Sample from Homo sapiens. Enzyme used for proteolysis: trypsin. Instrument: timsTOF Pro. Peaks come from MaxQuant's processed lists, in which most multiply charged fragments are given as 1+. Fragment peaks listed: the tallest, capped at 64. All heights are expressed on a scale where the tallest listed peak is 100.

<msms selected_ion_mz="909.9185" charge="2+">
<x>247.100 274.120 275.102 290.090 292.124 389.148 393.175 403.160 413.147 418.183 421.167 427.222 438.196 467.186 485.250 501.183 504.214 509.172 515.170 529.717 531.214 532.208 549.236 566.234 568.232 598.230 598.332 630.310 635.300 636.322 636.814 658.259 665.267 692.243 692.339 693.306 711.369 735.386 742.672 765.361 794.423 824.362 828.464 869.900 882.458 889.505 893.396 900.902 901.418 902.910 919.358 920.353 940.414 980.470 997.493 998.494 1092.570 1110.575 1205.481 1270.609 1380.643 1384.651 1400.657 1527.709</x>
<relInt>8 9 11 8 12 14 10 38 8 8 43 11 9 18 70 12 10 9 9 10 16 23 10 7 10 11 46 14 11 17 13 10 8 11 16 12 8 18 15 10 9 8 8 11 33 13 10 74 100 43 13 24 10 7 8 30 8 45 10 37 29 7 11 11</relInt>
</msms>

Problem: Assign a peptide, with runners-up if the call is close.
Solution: QYEQC[Carbamidomethyl]LDFHLFYR
ID confidence: confident, 99%

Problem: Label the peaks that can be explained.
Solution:
y3: 485.250
y4: 598.332
y5: 735.386
y6: 882.458
y7: 997.493
y8: 1110.575
y9: 1270.609
y11: 1527.709
b2: 292.124
b3: 421.167
b4: 549.236
y7-17: 980.470
y8-18: 1092.570
y10-18: 1380.643
b2-18: 274.120
b2-17: 275.102
b3-18: 403.160
b4-18: 531.214
b4-17: 532.208
b5-17: 692.243
b7-18: 919.358
b7-17: 920.353
a3: 393.175
parent-18(2+): 900.902
parent-17(2+): 901.418
internal C[Carbamidomethyl]LD: 389.148